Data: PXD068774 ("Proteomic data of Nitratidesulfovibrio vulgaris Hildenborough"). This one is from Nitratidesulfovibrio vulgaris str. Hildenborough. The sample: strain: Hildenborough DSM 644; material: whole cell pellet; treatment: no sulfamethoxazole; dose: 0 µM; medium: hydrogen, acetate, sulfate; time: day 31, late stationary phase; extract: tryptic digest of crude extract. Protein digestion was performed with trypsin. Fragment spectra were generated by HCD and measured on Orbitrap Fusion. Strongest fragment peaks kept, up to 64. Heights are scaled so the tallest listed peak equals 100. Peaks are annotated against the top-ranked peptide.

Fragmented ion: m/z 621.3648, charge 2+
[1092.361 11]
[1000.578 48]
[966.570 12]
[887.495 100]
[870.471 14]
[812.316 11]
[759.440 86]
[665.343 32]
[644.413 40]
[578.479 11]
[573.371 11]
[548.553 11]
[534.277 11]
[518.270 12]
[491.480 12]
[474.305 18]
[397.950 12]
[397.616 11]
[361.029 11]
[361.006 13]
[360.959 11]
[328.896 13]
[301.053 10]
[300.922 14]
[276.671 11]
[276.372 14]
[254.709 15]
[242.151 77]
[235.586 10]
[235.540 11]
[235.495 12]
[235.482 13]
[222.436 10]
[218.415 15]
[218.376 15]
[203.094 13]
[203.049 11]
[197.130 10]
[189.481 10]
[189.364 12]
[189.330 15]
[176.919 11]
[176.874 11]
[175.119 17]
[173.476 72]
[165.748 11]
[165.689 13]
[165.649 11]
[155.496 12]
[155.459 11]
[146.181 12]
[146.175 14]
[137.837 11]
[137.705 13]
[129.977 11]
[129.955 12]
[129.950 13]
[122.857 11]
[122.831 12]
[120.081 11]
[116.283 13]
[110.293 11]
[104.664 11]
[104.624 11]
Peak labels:
y1 175.119
y4 474.305
y5 573.371
y6 644.413
y7 759.440
y8 887.495
y9 1000.578
b3 242.151
y8-NH3 870.471
Matches:
* GAILQDAVSLVR	0.99
Mods: none | Molecular formula: C54H96N16O17 | Calculated monoisotopic mass: 1240.7139 Da | Share of listed intensity explained: 36% | Bond coverage: 7 of 11 | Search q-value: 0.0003 | Organism: Nitratidesulfovibrio vulgaris